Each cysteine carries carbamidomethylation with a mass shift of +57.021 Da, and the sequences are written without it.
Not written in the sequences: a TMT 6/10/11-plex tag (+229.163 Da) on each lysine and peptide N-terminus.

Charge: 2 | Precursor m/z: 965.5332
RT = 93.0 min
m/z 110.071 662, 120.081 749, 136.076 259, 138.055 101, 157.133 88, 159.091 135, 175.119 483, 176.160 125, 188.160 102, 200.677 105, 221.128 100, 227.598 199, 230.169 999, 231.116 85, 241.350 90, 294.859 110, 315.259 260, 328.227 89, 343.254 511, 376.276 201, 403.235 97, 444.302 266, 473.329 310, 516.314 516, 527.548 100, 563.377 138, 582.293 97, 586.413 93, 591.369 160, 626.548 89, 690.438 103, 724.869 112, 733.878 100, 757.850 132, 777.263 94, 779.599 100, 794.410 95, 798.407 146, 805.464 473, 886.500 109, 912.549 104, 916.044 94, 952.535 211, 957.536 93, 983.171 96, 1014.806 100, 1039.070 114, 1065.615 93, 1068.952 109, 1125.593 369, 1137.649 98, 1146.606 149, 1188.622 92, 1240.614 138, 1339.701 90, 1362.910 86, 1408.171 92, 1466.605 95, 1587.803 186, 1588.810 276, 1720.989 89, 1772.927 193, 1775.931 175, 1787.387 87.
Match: ITFVDFIAYDVLER 99%
Modified residues: only the fixed ones
Theoretical neutral mass: 1929.0451 Da
Mass error: +3.5 ppm
Explained intensity: 52%
Bond coverage: 10 of 13
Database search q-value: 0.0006
Protein: Glutathione S-transferase Mu 7 (Gstm7, Q80W21)
Organism: Mus musculus
Order not fixed by the main ion series: Y9-D10, V11-E13
Fragment matches: {"120.081": "immonium F", "136.076": "immonium Y", "175.119": "y1", "230.169": "whole tag", "315.259": "a1", "343.254": "b1", "444.302": "b2", "516.314": "y4", "563.377": "a3", "591.369": "b3", "690.438": "b4", "794.410": "y6", "805.464": "b5", "952.535": "b6", "1065.615": "b7", "1125.593": "y9", "1240.614": "y10", "1587.803": "y13", "1588.810": "y13 13C"}

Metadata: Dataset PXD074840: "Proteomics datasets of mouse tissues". Sample: Mus musculus. Sample details: strain: C57BL/6N; sex: male and female mixed in TMT set. Digestion: trypsin. Recorded with HCD fragmentation (instrument: Orbitrap Exploris 240).